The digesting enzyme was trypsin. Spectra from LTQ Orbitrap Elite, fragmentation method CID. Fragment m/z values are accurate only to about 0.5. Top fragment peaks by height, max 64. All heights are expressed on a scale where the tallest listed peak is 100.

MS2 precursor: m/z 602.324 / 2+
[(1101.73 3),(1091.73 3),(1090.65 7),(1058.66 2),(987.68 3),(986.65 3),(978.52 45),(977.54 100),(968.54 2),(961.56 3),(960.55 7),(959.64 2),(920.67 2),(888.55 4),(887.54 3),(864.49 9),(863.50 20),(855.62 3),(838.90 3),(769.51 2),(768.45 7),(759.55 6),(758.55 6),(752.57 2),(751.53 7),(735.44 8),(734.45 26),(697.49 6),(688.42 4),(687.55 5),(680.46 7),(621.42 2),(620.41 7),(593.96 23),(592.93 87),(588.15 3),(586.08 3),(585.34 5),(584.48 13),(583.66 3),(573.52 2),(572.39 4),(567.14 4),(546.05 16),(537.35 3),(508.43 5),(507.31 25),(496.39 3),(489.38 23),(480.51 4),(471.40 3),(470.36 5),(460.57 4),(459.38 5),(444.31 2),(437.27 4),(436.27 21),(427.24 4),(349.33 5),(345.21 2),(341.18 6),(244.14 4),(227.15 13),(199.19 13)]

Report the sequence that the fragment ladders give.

The uncharged mass of the precursor at m/z 602.324 (2+) is 1202.633 Da.

Series: y; read from: C-terminus; start: water plus a proton (19.018):
y? 349.33: +330.31 = a gap of unknown composition
y? 436.27: +86.94 = S
y? 507.31: +71.04 = A
y? 620.41: +113.10 = L/I
y? 734.45: +114.04 = N
y? 863.50: +129.05 = E
y? 977.54: +114.04 = N
y? 1090.65: +113.11 = L/I
Mass difference, last y ion to MH+: 112.99 = L/I

b series, read from the N-terminus, starting from a proton (1.007):
b2 227.15: +226.14 = a gap consistent with E + P, or L/I + L/I
b4 470.36: +243.21 = a gap consistent with D + K/Q, or E + N, or G + W, or R + S
b5 584.48: +114.12 = N
b6 697.49: +113.01 = L/I
b7 768.45: +70.96 = A
b8 855.62: +87.17 = S
b9 986.65: +131.03 = M
From the last b ion to the whole peptide (MH+, less water): 198.98 = a gap consistent with A + K/Q

Partial sequence: LLNENLASM<gap 198.98>. Leu and Ile weigh the same, so both are written L.

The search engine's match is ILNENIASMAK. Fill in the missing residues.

198.98 = AK (calculated 199.132)
Whole peptide: calculated 1202.633 Da, measured 1202.633.

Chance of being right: 99%
Peak labels: 349.33 (y3+ +MAK) | 436.27 (y4+ +S) | 507.31 (y5+ +A) | 620.41 (y6+ +I) | 734.45 (y7+ +N) | 863.50 (y8+ +E) | 977.54 (y9+ +N) | 1090.65 (y10+ +L) | 546.05 (y10++) | 227.15 (b2+ +IL) | 470.36 (b4+ +NE) | 584.48 (b5+ +N) | 697.49 (b6+ +I) | 768.45 (b7+ +A) | 855.62 (b8+ +S) | 986.65 (b9+ +M) | 960.55 (y9-NH3+) | 680.46 (b6-NH3+) | 751.53 (b7-NH3+) | 968.54 (b9-H2O+) | 199.19 (a2+) | 489.38 (y9++ or y5-H2O+) | 592.93 (p-H2O++) | 437.27 (y4+ isotope) | 508.43 (y5+ isotope) | 585.34 (b5+ isotope) | 621.42 (y6+ isotope) | 735.44 (y7+ isotope) | 752.57 (b7-NH3+ isotope) | 769.51 (b7+ isotope) | 864.49 (y8+ isotope) | 961.56 (y9-NH3+ isotope) | 978.52 (y9+ isotope) | 1091.73 (y10+ isotope)